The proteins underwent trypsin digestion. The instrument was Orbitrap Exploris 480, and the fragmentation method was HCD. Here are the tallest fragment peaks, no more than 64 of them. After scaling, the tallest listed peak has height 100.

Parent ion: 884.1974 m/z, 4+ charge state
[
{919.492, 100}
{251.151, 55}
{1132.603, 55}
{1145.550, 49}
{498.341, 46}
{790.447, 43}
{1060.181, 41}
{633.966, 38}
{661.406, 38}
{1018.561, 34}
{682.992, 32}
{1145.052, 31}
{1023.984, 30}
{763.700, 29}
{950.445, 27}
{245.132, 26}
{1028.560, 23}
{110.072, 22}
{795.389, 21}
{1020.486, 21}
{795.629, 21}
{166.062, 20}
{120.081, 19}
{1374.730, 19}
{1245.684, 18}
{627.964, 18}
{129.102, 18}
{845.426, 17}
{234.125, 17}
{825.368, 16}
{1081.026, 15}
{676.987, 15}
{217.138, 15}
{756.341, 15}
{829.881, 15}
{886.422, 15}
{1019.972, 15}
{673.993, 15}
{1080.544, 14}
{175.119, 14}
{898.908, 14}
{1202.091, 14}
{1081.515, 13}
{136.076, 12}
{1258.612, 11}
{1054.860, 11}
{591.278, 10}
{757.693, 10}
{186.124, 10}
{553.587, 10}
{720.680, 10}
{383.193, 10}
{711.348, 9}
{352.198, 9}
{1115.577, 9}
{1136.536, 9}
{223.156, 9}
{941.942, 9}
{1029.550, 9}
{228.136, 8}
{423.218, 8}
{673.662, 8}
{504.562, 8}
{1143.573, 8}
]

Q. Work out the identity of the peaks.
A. y1 = 175.119, y4 = 498.341, y5 = 661.406, y6 = 790.447, y7 = 919.492, y8 = 1018.561, y9 = 1132.603, y10 = 1245.684, y11 = 1374.730, b2 = 251.151, b3 = 352.198, b8 = 845.426, b8 2+ = 423.218, b14 2+ = 756.341, b14 3+ = 504.562, b15 2+ = 829.881, b15 3+ = 553.587, b16 2+ = 886.422, b16 3+ = 591.278, b17 2+ = 950.445, b17 3+ = 633.966, b18 2+ = 1023.984, b18 3+ = 682.992, b19 3+ = 720.680, b20 2+ = 1145.052, b20 3+ = 763.700, b22 2+ = 1258.612, y9-NH3 = 1115.577, b17-NH3 2+ = 941.942, b20-NH3 2+ = 1136.536, a2 = 223.156, internal LN = 228.136, Imm-H = 110.072, Imm-F = 120.081, Imm-Y = 136.076, b20 2+ 13C = 1145.550

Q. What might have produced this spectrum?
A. IHTAGVEHPMEDGHFIQFIELNVEEYPLLR - 99%

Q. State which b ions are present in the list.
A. b2, b3, b8, b14, b15, b16, b17, b18, b19, b20 and b22.

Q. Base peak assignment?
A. You are looking at y7 at m/z 919.492, which corresponds to the last 7 residues (EEYPLLR), charge 1+.

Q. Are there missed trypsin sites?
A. No, none.

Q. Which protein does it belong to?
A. Desulfoferrodoxin, ferrous iron-binding site (rbo, Q6LY36, Methanococcus maripaludis), residues 39 to 68.